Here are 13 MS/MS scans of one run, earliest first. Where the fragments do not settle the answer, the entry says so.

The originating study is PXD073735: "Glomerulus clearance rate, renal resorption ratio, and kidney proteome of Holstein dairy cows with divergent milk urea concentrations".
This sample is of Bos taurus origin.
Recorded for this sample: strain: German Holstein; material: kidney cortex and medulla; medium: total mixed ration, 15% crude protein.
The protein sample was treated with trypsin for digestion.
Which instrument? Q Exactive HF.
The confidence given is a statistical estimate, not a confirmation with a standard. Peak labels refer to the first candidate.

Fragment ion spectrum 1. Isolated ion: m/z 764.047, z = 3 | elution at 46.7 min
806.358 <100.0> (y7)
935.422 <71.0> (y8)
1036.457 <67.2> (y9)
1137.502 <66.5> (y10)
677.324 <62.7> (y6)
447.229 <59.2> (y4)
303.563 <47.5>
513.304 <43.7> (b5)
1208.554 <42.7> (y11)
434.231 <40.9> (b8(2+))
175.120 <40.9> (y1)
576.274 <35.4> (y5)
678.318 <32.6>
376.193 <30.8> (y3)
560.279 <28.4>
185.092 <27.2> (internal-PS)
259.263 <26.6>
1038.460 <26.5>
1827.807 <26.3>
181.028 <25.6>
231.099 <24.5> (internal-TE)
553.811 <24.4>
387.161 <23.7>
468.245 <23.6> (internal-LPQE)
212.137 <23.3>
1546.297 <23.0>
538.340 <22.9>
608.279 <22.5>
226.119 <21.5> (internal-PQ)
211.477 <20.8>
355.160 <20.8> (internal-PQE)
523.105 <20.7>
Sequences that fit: {"KPSSLPQELTATTEETEANSR via the M+1 peak": 0.99}
Modifications: none | Calculated mass: 2288.1132 Da | Protein's organism: Bos taurus | Neutral mass: 2289.119 Da (M+1 peak)

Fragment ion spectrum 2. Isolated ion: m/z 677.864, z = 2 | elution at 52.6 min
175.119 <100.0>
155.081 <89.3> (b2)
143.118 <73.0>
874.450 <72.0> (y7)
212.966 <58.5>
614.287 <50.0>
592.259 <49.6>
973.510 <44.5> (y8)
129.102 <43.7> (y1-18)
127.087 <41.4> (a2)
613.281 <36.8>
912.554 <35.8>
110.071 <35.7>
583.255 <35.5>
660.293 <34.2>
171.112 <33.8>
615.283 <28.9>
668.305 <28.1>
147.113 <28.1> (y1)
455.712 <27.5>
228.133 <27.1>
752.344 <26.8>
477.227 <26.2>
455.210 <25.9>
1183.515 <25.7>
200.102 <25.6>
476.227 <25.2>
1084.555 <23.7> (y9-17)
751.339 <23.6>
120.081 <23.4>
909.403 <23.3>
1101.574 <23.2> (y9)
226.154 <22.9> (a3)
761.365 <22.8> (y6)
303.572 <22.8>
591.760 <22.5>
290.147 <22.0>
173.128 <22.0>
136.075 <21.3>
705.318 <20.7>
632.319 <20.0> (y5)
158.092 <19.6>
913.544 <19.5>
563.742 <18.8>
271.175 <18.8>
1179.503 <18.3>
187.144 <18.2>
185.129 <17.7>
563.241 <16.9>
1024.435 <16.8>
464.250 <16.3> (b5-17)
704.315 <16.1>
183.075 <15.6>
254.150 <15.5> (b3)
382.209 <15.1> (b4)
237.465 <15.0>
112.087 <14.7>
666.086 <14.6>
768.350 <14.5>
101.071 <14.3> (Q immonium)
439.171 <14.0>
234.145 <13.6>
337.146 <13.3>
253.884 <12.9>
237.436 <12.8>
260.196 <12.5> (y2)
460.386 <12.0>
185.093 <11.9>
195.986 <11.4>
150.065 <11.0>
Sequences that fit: {"GPVQVLEDQELK": 0.99}
Modifications: none | Calculated mass: 1353.7140 Da | Protein's organism: Bos taurus | Neutral mass: 1353.713 Da | Cleavage: one end was not made by the enzyme

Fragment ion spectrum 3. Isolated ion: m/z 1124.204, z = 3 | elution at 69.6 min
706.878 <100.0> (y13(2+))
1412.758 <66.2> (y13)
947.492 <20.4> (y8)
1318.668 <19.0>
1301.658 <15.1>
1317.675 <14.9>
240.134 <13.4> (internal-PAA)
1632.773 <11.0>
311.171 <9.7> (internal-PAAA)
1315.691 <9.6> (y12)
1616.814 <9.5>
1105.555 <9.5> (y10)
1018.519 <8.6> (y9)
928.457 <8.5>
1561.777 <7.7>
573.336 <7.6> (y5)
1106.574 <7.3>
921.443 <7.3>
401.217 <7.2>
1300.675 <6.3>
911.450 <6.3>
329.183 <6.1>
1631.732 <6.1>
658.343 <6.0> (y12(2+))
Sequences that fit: {"GPYSNPYSNPYSASYPAAAPPLSAPNYPTISR": 0.60}
Neutral mass: 3369.590 Da

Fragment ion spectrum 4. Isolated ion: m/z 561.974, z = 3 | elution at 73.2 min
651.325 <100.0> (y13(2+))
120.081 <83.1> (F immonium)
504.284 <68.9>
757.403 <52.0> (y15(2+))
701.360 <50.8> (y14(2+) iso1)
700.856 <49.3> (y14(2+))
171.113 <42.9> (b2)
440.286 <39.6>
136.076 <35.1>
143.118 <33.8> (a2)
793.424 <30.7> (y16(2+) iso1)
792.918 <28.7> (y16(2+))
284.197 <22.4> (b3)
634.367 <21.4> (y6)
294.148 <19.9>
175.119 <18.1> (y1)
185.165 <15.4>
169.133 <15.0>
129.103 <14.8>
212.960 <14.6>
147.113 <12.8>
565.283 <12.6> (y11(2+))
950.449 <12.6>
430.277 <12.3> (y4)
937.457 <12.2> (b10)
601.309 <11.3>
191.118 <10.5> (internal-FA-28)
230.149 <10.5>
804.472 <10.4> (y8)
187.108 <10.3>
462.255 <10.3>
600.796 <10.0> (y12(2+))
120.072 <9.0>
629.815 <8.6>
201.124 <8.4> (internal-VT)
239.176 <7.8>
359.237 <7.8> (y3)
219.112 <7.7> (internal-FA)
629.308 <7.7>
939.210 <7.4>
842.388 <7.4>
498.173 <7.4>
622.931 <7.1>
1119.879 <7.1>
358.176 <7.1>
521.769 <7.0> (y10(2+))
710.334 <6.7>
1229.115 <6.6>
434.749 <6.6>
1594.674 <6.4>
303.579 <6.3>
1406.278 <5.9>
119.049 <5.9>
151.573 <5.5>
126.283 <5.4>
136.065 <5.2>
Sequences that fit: {"VALVTASTDGIGFAIAR with a sodium ion in place of a proton (+21.982 Da); the site is not settled": 0.90}
Protein's organism: Bos taurus | Neutral mass: 1682.900 Da

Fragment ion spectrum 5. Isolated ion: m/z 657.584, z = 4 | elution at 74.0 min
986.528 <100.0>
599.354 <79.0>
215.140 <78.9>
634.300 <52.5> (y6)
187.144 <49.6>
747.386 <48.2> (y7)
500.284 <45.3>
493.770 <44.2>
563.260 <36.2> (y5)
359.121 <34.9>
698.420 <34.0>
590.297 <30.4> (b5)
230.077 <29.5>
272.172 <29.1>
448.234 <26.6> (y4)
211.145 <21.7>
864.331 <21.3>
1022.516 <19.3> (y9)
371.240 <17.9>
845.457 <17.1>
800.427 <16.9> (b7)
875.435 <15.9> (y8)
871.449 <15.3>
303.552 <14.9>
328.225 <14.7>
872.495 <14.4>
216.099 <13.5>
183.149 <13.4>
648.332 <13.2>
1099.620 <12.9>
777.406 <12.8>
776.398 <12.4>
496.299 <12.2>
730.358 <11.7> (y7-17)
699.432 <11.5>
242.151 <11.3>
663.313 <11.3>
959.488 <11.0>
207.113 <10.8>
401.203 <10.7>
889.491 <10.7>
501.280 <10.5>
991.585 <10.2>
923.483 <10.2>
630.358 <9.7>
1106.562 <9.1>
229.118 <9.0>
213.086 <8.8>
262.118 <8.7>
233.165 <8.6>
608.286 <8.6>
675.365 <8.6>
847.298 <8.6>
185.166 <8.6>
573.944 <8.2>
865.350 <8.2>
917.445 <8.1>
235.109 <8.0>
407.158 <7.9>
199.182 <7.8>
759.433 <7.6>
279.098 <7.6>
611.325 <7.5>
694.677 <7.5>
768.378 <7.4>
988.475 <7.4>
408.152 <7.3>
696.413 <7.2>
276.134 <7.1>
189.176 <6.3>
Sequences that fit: {"KQFGEPLANSQYLQFQLADMAAR via the M+1 peak": 0.85}
Modifications: none | Calculated mass: 2625.3010 Da | Protein's organism: Bos taurus | Neutral mass: 2626.307 Da (M+1 peak)

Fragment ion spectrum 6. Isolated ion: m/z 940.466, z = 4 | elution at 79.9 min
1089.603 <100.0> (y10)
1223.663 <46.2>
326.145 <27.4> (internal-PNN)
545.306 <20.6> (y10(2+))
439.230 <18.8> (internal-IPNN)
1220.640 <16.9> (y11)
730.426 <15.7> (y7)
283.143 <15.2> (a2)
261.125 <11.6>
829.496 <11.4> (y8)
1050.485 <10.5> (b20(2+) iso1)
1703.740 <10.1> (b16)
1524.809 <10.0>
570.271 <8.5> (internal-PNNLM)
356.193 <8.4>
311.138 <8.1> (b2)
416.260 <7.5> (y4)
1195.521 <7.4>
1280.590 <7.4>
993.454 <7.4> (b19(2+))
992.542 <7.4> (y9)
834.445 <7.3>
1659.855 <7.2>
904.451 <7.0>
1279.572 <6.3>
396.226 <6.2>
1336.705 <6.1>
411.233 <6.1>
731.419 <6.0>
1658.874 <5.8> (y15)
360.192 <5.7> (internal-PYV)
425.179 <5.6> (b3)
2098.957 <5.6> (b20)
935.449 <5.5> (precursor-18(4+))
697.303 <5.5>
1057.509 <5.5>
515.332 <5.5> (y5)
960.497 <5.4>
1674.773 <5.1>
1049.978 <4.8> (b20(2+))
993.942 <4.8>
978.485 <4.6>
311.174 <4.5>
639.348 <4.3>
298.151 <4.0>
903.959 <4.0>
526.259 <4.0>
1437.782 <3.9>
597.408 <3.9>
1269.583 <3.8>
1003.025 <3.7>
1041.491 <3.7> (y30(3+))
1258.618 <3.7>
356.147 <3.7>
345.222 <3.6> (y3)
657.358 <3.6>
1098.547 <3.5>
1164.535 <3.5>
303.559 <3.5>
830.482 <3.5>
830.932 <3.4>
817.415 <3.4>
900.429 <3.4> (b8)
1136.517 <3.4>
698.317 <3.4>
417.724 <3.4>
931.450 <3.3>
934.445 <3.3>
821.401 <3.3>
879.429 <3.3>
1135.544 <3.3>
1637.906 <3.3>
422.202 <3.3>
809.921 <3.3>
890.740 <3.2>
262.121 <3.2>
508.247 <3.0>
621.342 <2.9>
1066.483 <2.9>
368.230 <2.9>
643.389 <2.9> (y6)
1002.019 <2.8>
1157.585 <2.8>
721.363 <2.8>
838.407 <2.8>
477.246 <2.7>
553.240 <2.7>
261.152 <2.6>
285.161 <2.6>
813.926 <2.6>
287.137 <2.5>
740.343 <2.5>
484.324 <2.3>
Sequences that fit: {"YFNPIGAHASGC[+71.0371]IGEDPQGIPNNLMPYVSQVAIGR via the M+2 peak": 0.65, "YFNPIGAHASGC[+71.0371]IGEDPQGIPN[+0.9840]NLMPYVSQVAIGR via the M+1 peak": 0.15, "YFNPIGAHASGC[+71.0371]IGEDPQGIPNN[+0.9840]LMPYVSQVAIGR via the M+1 peak": 0.10}
Deamidation and a 13C precursor both add about 1 Da.
Protein's organism: Bos taurus | Neutral mass: 3757.835 Da (M+2 peak)

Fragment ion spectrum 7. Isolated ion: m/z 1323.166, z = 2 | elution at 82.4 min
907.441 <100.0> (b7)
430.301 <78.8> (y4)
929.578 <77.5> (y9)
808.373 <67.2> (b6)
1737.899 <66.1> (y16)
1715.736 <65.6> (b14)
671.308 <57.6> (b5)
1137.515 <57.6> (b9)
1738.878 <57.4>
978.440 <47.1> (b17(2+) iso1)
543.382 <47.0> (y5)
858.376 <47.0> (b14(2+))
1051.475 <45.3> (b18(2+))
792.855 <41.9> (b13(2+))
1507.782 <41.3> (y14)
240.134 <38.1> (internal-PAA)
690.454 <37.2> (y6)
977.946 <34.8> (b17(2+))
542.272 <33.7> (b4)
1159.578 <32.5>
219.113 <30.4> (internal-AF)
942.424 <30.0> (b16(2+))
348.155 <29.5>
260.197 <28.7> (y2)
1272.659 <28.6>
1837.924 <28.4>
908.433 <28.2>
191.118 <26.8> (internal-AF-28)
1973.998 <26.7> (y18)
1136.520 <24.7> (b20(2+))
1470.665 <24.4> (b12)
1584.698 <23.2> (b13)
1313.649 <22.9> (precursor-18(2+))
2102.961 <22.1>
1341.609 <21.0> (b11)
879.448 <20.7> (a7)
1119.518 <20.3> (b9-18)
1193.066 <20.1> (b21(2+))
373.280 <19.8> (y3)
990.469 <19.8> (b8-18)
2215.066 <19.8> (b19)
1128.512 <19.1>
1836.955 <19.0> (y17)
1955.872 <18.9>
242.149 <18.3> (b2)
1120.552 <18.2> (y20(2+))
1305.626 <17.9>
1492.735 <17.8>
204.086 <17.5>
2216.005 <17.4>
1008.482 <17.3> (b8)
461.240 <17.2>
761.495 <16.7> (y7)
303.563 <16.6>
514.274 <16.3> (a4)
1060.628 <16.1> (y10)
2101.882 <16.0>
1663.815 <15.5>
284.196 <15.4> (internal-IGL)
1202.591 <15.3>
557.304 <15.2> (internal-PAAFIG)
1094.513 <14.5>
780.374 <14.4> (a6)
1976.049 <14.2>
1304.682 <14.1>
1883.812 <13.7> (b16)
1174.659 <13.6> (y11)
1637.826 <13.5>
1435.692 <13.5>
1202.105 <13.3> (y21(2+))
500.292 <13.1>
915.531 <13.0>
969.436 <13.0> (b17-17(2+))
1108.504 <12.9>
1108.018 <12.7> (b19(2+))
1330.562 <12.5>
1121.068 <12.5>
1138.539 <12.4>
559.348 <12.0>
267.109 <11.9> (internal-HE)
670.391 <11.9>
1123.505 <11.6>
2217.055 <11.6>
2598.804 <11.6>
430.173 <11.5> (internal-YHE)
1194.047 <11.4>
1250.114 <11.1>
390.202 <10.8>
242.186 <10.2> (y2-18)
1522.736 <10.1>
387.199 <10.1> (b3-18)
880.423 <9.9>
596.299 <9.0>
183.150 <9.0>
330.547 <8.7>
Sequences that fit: {"IQYHEHVTEGFENMPAAFIGLLK via the M+1 peak": 0.99}
Modifications: none | Calculated mass: 2643.3155 Da | Protein's organism: Bos taurus | Neutral mass: 2644.317 Da (M+1 peak)

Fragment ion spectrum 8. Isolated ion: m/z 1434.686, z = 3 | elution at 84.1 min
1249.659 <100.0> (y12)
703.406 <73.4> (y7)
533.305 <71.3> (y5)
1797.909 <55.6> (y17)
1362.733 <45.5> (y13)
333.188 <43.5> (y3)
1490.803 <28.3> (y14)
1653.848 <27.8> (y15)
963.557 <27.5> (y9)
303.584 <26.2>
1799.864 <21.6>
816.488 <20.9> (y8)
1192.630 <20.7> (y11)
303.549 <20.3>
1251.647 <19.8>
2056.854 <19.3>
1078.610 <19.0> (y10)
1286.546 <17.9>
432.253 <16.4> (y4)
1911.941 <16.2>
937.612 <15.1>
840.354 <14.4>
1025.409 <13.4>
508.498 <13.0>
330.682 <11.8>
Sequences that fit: {"TMVGYGPEDDHFVTELTYNYGIGSYQLGNDFLGITVASR via the M+2 peak": 0.85, "TMVGYGPEDDHFVTELTYN[+0.9840]YGIGSYQLGNDFLGITVASR via the M+1 peak": 0.05}
Deamidation and a 13C precursor both add about 1 Da.
Modifications: none | Calculated mass: 4299.0107 Da | Protein's organism: Bos taurus | Neutral mass: 4301.036 Da (M+2 peak)

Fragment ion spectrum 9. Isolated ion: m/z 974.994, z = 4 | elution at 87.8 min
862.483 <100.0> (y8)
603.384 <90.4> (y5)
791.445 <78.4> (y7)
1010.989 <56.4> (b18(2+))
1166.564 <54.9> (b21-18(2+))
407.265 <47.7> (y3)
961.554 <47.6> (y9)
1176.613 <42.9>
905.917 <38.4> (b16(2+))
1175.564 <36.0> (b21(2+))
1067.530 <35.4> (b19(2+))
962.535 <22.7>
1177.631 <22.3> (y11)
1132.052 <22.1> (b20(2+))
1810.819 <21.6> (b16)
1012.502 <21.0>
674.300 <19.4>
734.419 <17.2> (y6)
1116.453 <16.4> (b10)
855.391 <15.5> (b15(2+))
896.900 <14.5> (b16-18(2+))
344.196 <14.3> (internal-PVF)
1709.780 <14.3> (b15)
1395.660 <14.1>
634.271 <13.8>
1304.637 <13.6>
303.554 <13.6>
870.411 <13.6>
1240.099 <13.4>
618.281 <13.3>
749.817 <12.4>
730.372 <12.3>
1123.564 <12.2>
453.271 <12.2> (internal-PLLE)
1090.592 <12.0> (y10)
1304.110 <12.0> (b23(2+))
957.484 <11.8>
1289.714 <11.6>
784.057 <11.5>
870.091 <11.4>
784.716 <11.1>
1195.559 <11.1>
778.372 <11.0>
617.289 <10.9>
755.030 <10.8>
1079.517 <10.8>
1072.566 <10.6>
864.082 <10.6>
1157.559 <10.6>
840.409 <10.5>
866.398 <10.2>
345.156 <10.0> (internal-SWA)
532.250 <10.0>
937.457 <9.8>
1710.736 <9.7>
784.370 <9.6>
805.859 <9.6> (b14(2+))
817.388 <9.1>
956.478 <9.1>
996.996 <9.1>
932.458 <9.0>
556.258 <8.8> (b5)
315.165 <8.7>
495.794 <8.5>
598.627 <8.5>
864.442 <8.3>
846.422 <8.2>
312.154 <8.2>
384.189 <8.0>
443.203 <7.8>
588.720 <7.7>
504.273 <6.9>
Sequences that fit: {"SPLEEC[+71.0371]AEGEPFHIVTPLLESWALSQ[+0.9840]VAGMPVFLK": 0.85}
Modifications: propionamide on C6 and deamidation on Q26 | Calculated mass: 3895.9416 Da | Protein's organism: Bos taurus | Neutral mass: 3895.947 Da

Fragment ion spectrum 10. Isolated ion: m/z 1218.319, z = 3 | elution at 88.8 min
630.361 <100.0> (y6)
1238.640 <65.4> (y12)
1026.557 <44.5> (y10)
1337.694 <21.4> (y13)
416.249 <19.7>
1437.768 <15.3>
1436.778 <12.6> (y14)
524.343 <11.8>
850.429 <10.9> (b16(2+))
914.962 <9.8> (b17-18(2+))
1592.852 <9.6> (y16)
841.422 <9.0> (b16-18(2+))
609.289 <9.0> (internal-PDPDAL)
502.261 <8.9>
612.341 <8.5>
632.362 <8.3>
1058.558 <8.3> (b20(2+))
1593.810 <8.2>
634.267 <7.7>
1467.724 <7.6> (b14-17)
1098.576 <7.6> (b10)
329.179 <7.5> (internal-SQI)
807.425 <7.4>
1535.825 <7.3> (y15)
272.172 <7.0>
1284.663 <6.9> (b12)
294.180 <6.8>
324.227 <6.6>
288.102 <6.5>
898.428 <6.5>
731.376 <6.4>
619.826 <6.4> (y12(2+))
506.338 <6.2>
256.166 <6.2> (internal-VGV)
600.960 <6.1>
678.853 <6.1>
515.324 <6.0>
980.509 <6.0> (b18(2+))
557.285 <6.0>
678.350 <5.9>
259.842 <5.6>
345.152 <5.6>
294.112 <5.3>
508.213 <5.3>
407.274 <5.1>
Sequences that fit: {"SSLVSQIFVHGESLQSFLVGVVVPDPDALPPFAAK via the M+2 peak": 0.90}
Modifications: none | Calculated mass: 3649.9396 Da | Protein's organism: Bos taurus | Neutral mass: 3651.935 Da (M+2 peak)

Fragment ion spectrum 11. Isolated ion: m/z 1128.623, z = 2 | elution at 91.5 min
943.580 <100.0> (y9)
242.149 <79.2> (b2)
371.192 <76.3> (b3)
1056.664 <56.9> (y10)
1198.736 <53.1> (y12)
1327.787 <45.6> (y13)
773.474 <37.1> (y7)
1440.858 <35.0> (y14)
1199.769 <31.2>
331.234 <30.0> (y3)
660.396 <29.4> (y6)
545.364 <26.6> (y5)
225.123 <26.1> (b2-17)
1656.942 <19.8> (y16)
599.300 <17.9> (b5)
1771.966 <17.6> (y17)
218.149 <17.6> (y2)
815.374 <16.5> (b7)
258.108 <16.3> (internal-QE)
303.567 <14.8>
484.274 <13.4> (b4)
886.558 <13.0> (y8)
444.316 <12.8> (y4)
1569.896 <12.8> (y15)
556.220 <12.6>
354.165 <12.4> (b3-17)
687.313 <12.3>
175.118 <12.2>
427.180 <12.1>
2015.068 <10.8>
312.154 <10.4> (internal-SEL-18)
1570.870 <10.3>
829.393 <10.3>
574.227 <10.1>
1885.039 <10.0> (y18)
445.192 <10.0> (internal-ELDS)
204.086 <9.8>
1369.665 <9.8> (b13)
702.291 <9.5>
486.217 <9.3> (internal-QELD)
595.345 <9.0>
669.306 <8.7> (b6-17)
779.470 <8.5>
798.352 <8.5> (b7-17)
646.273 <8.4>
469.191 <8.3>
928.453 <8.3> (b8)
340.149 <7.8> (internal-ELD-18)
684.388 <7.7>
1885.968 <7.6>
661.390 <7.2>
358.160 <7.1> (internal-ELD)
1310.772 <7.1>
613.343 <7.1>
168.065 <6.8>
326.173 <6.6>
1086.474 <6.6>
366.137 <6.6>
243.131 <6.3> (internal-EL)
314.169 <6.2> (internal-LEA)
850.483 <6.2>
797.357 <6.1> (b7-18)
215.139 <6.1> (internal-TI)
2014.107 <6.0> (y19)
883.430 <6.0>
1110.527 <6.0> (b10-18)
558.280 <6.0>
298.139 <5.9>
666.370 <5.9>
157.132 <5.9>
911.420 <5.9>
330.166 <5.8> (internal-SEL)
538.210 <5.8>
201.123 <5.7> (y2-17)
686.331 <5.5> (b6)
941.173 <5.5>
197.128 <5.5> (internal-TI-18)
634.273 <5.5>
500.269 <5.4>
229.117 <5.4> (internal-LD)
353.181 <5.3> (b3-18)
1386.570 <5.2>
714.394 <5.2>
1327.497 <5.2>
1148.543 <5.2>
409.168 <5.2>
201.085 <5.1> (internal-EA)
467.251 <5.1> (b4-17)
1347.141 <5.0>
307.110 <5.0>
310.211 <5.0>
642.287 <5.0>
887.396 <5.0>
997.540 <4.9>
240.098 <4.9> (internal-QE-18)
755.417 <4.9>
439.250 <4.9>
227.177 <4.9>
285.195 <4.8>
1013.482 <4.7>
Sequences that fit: {"LQELDSELEAALGLLDTILAK via the M+1 peak": 0.99}
Modifications: none | Calculated mass: 2254.2308 Da | Protein's organism: Bos taurus | Neutral mass: 2255.231 Da (M+1 peak)

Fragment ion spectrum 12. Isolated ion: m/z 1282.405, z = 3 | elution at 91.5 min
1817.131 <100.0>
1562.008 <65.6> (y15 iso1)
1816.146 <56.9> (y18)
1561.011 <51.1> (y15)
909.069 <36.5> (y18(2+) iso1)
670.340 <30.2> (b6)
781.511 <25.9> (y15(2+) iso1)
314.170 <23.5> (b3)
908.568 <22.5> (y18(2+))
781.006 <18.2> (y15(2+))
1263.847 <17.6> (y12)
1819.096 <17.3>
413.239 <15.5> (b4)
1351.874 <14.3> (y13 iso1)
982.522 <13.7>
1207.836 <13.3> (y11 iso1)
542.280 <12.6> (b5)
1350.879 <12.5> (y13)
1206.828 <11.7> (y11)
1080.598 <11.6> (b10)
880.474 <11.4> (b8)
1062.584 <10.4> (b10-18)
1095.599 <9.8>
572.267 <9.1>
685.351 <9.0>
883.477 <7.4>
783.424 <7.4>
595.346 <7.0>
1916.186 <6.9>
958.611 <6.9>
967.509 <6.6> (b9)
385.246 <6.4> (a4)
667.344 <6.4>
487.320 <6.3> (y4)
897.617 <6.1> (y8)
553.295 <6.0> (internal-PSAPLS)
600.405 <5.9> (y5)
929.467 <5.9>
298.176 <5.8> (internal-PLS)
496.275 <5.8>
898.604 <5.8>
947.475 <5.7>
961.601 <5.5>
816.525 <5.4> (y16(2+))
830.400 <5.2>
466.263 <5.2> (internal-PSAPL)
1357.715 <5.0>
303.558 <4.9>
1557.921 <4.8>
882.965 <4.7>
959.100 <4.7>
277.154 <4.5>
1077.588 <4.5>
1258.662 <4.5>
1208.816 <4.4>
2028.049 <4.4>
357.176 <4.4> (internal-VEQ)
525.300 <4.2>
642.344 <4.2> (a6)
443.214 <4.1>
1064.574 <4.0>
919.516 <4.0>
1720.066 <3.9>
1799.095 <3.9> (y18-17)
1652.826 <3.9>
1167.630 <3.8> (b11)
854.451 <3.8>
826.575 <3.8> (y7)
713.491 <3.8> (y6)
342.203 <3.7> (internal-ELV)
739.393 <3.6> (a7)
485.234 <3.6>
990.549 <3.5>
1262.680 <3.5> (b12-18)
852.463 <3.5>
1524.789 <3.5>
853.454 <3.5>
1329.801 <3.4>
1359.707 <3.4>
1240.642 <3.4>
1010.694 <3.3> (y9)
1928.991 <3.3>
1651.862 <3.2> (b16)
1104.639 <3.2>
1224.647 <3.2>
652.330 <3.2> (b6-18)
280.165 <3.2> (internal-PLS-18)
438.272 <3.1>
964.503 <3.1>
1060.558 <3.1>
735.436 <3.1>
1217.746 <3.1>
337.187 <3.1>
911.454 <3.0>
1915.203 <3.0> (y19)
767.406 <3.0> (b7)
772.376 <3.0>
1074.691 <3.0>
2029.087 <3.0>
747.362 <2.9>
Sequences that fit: {"AELVEQPLSISLGDAQLYVPSAPLSGPVLALIINILK via the M+3 peak": 0.95, "AELVEQPLSISLGDAQ[+0.9840]LYVPSAPLSGPVLALIINILK via the M+2 peak": 0.05}
Deamidation and a 13C precursor both add about 1 Da.
Modifications: none | Calculated mass: 3841.1856 Da | Protein's organism: Bos taurus | Neutral mass: 3844.193 Da (M+3 peak)

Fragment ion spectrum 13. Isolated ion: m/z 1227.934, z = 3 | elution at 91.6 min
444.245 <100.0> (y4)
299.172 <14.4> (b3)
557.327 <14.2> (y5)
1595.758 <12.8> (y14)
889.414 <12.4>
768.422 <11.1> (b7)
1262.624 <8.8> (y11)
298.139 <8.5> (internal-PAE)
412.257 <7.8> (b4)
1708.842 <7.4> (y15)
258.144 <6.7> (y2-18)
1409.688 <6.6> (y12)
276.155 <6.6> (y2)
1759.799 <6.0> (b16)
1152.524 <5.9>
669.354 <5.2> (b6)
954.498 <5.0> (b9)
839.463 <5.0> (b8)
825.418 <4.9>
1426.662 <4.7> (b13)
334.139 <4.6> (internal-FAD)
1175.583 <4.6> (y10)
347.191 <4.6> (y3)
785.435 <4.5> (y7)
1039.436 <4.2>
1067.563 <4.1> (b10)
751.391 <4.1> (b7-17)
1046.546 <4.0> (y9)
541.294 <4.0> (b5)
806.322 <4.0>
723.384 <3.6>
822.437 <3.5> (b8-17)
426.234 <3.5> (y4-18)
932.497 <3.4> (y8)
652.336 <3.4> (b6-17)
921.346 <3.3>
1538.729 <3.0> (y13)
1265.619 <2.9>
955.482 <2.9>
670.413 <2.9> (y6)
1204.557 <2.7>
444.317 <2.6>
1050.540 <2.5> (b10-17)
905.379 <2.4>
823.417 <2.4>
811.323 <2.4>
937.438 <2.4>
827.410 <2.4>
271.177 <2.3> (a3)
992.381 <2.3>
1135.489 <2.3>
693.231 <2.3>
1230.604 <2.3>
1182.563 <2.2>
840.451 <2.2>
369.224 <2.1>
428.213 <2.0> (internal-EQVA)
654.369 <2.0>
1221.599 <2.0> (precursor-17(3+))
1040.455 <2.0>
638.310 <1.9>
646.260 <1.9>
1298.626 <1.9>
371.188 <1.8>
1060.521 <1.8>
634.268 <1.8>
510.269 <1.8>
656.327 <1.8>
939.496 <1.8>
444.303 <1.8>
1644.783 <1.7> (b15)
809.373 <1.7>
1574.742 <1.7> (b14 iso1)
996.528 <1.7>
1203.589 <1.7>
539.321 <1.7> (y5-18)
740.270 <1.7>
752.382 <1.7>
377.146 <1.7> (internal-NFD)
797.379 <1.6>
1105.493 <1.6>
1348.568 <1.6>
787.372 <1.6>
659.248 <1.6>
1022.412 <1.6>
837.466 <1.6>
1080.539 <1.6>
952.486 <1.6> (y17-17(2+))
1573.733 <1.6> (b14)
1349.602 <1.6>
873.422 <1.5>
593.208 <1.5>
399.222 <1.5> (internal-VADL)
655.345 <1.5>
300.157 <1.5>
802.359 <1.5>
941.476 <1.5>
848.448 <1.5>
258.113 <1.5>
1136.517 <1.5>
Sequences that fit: {"NALIEQVADLDDEFADLVLGEFSENFDLLPAEK via the M+2 peak": 0.99}
Modifications: none | Calculated mass: 3678.7829 Da | Protein's organism: Bos taurus | Neutral mass: 3680.780 Da (M+2 peak)